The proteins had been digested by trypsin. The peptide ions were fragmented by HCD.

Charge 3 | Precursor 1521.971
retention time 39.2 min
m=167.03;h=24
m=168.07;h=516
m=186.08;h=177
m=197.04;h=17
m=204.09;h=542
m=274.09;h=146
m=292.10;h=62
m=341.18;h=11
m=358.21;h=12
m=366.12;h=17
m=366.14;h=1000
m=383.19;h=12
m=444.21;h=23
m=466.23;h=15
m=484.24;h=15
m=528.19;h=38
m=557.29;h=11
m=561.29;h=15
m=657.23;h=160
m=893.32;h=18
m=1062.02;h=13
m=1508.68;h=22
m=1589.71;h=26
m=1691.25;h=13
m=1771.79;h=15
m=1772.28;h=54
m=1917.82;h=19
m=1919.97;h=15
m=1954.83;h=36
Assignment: SVQEIQATFFYFTPN(+2643.94)K, 90%
PTMs: an N-glycan of composition HexNAc6Hex7NeuAc1 on N15
Molecular formula: C192H295N27O99
Backbone bonds with an ion: 3 of 15
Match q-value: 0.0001
Order not fixed by the main ion series: S1-E4, Q6-T13, P14-K16
Assigned peaks:
m/z 358.21: y(3)
m/z 444.21: b(4)
m/z 557.29: b(5)
m/z 341.18: y(3)-NH3
m/z 168.07: HexNAc-2H2O oxonium
m/z 186.08: HexNAc-H2O oxonium
m/z 204.09: HexNAc oxonium
m/z 274.09: NeuAc-H2O oxonium
m/z 292.10: NeuAc oxonium
m/z 366.14: HexHexNAc oxonium
m/z 528.19: Hex2HexNAc oxonium
m/z 657.23: HexHexNAcNeuAc oxonium
m/z 1062.02: Y1^2
m/z 1919.97: Y0